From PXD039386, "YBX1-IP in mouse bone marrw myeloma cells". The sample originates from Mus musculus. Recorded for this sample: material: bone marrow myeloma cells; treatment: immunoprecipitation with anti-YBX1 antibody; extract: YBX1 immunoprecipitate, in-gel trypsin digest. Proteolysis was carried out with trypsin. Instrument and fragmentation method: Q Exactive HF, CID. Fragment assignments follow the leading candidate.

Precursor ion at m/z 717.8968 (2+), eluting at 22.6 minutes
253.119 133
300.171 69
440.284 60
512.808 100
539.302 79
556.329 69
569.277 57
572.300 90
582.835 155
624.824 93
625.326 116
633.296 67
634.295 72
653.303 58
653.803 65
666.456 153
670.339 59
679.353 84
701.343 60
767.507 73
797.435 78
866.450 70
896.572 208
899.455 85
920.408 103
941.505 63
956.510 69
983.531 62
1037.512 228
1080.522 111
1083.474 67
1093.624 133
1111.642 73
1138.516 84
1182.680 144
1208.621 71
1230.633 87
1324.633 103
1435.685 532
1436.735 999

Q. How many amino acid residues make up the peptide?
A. It contains 13 residues.

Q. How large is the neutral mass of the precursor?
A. Mass (neutral) 1433.779 Da, computed as (m/z − 1.00728) × 2.

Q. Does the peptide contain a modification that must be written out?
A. No, none to report.

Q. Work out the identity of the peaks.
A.
y2 +AY: 253.119
y10: 1080.522
y11 +K: 1208.621
b6: 666.456
b7 +T: 767.507
b9²⁺ +QE: 512.808
b10 +S: 1111.642
b10²⁺: 556.329
b11 +A: 1182.680
b10-H2O: 1093.624
b11-H2O²⁺: 582.835

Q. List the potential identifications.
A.
  IIKPTLTQESAAY [confident]

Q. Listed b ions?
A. b6, b7, b9, b10 and b11.